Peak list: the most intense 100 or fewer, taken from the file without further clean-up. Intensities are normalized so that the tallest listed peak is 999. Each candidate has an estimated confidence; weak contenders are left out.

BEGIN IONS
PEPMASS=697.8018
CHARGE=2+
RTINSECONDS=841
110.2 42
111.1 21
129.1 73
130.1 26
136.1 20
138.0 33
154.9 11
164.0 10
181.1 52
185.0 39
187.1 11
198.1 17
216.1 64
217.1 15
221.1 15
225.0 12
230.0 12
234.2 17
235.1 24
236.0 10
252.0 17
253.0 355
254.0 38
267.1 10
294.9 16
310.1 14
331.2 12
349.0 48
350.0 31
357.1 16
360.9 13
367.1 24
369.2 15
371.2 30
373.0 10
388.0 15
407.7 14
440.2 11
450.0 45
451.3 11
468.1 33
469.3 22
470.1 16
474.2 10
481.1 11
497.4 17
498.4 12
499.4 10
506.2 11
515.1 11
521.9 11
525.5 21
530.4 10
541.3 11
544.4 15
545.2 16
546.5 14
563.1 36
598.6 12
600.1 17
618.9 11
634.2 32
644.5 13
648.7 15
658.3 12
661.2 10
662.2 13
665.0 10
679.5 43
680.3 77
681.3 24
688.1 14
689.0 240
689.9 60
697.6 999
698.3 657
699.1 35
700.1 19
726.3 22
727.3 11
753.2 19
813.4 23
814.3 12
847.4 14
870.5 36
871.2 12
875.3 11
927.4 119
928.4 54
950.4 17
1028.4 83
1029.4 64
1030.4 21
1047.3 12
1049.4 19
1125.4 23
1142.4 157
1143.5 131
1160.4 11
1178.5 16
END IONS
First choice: HDNTGGSYGGTYR[Label:13C(6)15N(4)]
P(correct): 99%
Not ruled out: none
Theoretical neutral mass: 1393.5886 Da | Share of listed intensity explained: 32% | Bond coverage: 9 of 12 | Source protein: Cytochrome c peroxidase, mitochondrial (CCP1, P00431) | Residues: 127-139 | Order not fixed by the main ion series: H1-D2, Y8-G9, G10-T11
Peaks accounted for: imm(Y) = 136.1 | y1 = 185.0 | a2 = 225.0 | b2-H2O = 235.1 | b2 = 253.0 | b3-H2O = 349.0 | b3 = 367.1 | a4 = 440.2 | b4-H2O = 450.0 | b4 = 468.1 | y4 = 506.2 | y5-H2O = 545.2 | precursor-H2O^2+ = 689.0 | y6 = 726.3 | y6 isotope = 727.3 | y7 = 813.4 | y8 = 870.5 | b9-H2O = 871.2 | y9 = 927.4 | y10 = 1028.4 | b11 = 1047.3 | y11-NH3 = 1125.4 | y11 = 1142.4 | y11 isotope = 1143.5

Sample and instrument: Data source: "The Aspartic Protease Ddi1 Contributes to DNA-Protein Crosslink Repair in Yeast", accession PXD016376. organism=Saccharomyces cerevisiae. Protein digestion was performed with trypsin. How were the spectra acquired? On Orbitrap Fusion, using HCD. Fragment tolerance: 0.5 m/z.